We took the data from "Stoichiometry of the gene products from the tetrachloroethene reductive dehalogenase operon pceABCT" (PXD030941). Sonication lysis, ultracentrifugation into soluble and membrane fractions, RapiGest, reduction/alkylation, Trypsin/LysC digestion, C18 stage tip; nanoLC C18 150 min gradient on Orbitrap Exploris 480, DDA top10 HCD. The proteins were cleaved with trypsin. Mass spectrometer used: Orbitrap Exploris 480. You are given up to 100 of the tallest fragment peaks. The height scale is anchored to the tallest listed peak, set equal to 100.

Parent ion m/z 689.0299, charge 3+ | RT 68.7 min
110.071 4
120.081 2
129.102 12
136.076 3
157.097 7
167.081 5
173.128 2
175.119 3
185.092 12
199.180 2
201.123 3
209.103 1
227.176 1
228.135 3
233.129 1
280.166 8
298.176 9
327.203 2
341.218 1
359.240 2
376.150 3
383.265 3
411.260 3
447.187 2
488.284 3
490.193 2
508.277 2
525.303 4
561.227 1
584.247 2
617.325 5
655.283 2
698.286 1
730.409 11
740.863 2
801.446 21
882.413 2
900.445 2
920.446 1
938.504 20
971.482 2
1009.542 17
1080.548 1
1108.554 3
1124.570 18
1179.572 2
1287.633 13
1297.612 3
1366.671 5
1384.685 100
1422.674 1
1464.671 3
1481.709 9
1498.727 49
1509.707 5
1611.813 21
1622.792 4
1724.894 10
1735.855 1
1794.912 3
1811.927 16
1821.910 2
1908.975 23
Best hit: GVPSIINPYDAHALEEAIR
Conf.: confident, 99%
Modifications: none
Formula: C92H145N25O29
Theoretical neutral mass: 2064.0640 Da
Backbone bonds with an ion: 16 of 18
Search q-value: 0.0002
Observed mass: 2064.068 Da
Termini: one end was not made by the enzyme
Residues whose order the peaks leave open: G1-V2, A17-I18
Labelled peaks:
110.071	immonium H
129.102	a2
136.076	immonium Y
157.097	b2
167.081	PS-H2O internal
173.128	SI-CO internal
175.119	y1
185.092	PS internal
199.180	II-CO internal
201.123	SI internal
209.103	AH internal
227.176	II internal
228.135	IN internal
280.166	PSI-H2O internal
298.176	PSI internal
341.218	IIN internal
359.240	y3
376.150	PYD internal
411.260	PSII internal
447.187	PYDA internal
488.284	y4
490.193	NPYD internal
525.303	PSIIN internal
584.247	PYDAH internal
617.325	y5
655.283	PYDAHA internal
730.409	y6
740.863	y13-H2O^2+
801.446	y7
938.504	y8
1009.542	y9
1124.570	y10
1287.633	y11
1366.671	y12-H2O
1384.685	y12
1481.709	y13-NH3
1498.727	y13
1611.813	y14
1724.894	y15
1794.912	y16-NH3
1811.927	y16
1908.975	y17